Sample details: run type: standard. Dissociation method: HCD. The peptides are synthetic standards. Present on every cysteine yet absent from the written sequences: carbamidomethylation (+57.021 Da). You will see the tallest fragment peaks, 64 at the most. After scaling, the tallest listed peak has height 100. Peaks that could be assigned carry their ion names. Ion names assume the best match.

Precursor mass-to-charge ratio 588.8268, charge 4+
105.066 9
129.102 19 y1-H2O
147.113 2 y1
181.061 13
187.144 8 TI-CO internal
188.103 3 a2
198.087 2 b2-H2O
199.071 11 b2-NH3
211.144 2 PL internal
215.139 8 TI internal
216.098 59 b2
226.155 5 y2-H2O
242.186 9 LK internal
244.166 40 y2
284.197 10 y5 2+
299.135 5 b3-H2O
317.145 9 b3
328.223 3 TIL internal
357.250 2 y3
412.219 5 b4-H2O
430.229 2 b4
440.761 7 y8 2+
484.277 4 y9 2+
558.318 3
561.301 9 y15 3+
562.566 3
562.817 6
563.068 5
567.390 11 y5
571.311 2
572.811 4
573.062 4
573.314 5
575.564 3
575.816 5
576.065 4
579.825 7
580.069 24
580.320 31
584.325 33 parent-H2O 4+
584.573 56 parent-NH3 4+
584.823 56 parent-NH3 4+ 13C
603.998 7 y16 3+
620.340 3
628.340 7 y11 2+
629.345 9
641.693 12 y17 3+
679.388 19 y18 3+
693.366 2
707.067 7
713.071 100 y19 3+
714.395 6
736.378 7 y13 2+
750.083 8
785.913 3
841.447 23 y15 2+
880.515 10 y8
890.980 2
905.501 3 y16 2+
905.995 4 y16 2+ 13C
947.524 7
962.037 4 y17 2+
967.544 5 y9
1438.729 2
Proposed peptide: SQTILKPLSECKSPSEPLIPK
Est. probability: 99%
Monoisotopic mass: 2351.2770 Da; Intensity explained: 77%; Neutral mass: 2351.278 Da; Stretches of unproven order: S1-Q2, P7-L8, S9-E10, C11-K12, P14-E16, P17-L18